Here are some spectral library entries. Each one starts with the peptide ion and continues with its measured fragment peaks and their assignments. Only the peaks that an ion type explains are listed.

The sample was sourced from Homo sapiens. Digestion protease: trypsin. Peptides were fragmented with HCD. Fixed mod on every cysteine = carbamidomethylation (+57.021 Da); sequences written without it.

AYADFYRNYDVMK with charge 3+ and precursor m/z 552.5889
(104.053,121) "imm M"
(120.081,77) "imm F"
(129.102,251) "y(1)-H2O+"
(130.086,199) "y(1)-NH3+"
(136.076,999) "imm Y"
(147.113,306) "y(1)+"
(207.113,801) "a(2)+"
(235.107,179) "b(2)+"
(260.142,28) "y(2)-H2O+"
(278.153,214) "y(2)+"
(377.222,106) "y(3)+"
(618.297,162) "y(9)++"
(675.809,123) "y(10)++"
(711.329,479) "y(11)++"
(792.860,110) "y(12)++"
Probability correct: 99%